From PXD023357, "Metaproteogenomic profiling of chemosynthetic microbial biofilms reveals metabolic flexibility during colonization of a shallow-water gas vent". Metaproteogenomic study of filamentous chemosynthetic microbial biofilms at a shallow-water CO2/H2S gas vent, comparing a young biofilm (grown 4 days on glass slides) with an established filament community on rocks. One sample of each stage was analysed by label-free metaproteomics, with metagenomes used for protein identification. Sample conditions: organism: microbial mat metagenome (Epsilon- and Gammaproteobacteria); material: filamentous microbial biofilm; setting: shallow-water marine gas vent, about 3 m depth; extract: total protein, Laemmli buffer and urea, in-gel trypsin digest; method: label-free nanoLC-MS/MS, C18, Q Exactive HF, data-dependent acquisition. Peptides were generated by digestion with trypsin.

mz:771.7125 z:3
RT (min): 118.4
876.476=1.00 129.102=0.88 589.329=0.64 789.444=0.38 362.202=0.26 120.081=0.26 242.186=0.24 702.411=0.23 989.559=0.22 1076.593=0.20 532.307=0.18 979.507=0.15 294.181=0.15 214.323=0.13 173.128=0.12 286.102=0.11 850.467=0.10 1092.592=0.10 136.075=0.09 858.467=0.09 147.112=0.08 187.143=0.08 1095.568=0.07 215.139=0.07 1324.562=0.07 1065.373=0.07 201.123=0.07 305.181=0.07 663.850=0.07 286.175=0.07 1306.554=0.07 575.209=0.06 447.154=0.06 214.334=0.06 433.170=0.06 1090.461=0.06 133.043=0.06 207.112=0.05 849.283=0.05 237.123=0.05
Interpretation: LKPSDM(ox)QGGC(cam)FSISSLGGIGGTK, 99%
Modified residues: oxidation on M6 and carbamidomethylation on C10; Bond coverage: 12 of 22; Neutral mass: 2312.116 Da
Matched peaks:
876.476=1.00[y10] 129.102=0.88[y1-H2O] 589.329=0.64[y7] 789.444=0.38[y9] 362.202=0.26[y4] 120.081=0.26[F immonium] 242.186=0.24[b2] 702.411=0.23[y8] 989.559=0.22[y11] 1076.593=0.20[y12] 532.307=0.18[y6] 979.507=0.15[?] 294.181=0.15[?] 214.323=0.13[?] 173.128=0.12[internal-SI-CO] 286.102=0.11[?] 850.467=0.10[?] 1092.592=0.10[?] 136.075=0.09[?] 858.467=0.09[y10-H2O] 147.112=0.08[y1] 187.143=0.08[?] 1095.568=0.07[?] 215.139=0.07[?] 1324.562=0.07[b12] 1065.373=0.07[?] 201.123=0.07[internal-SI] 305.181=0.07[y3] 663.850=0.07[?] 286.175=0.07[?] 1306.554=0.07[b12-H2O] 575.209=0.06[internal-PSDM(ox)Q] 447.154=0.06[internal-PSDM(ox)] 214.334=0.06[?] 433.170=0.06[?] 1090.461=0.06[b10] 133.043=0.06[C(cam) immonium] 207.112=0.05[?] 849.283=0.05[?] 237.123=0.05[?]